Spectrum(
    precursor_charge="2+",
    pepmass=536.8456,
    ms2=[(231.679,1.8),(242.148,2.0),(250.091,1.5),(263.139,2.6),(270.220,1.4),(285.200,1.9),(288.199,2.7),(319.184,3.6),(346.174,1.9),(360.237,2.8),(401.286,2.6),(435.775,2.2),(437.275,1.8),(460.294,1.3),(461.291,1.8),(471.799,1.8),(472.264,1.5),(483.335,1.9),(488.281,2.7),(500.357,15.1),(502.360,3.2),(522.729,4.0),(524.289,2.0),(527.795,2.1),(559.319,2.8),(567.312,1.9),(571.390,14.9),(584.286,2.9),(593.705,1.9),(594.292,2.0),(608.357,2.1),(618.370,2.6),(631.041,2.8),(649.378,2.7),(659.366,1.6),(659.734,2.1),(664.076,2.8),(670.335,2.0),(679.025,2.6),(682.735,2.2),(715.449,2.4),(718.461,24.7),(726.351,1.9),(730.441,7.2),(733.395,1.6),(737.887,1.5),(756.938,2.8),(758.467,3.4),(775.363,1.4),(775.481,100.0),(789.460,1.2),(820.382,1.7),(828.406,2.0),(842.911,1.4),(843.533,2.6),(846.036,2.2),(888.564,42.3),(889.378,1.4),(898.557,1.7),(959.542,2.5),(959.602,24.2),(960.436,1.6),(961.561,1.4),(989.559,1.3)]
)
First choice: LAIGFAVLLR - 0.99
PTMs: none | Monoisotopic mass: 1071.6805 Da | Precursor mass error: -3.5 ppm | Source protein: Ubiquitin carboxyl-terminal hydrolase 19 (Usp19, Q3UJD6) | Residues: 588-597 | Observed mass: 1071.677 Da | Order taken from the database: L9-R10
Labelled peaks:
  242.148 internal AIG
  270.220 a3+
  288.199 y2+
  401.286 y3+
  500.357 y4+
  571.390 y5+
  718.461 y6+
  775.481 y7+
  888.564 y8+
  959.602 y9+

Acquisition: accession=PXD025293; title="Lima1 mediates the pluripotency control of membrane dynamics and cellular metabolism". The sample analysed here came from Mus musculus. Sample details: treatment: proximity-dependent biotinylation of Lima1 interactors; extract: anti-biotin antibody enrichment of biotinylated peptides. Protease used: trypsin. The instrument used was timsTOF Pro. The software merged each recognised isotope cluster into one peak at charge 1.